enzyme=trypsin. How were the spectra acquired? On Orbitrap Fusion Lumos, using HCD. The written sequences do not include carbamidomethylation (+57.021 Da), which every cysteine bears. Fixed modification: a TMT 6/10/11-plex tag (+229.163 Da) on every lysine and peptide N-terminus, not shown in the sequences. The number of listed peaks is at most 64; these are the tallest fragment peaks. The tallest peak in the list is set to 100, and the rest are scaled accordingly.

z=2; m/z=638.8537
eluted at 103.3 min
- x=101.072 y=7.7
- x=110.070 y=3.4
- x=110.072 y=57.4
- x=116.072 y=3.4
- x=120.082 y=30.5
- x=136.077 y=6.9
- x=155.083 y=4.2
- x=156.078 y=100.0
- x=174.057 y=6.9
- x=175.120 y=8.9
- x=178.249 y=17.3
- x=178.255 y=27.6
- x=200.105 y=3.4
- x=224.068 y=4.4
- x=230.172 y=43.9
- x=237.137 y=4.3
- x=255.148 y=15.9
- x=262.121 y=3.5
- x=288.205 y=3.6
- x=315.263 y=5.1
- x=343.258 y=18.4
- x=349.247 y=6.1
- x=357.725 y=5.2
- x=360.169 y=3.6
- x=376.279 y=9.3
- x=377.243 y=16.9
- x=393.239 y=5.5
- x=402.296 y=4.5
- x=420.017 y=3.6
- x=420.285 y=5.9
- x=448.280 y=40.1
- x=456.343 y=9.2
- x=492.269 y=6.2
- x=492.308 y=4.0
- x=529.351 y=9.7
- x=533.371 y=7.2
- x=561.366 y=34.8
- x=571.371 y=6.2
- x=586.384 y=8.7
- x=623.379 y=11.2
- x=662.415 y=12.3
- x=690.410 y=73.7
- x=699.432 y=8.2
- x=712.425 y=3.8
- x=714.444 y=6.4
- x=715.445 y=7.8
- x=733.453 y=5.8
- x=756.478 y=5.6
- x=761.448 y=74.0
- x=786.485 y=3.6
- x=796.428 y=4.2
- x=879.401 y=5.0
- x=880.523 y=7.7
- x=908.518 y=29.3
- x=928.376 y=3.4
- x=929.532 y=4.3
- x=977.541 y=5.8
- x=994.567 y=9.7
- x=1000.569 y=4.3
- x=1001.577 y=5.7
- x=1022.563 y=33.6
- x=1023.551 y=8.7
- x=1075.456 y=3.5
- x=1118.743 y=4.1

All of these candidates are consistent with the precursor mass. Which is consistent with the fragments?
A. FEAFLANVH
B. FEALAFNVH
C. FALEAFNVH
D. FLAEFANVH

Answer: C

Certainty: confident
Fragment ions:
110.072 → Imm-H
120.082 → Imm-F
156.078 → y1
230.172 → cleaved tag
237.137 → y2-18
255.148 → y2
262.121 → internal FN
349.247 → a1
377.243 → b1
420.285 → a2
448.280 → b2
533.371 → a3
561.366 → b3
662.415 → a4
690.410 → b4
733.453 → a5
761.448 → b5
880.523 → a6
908.518 → b6
994.567 → a7
1022.563 → b7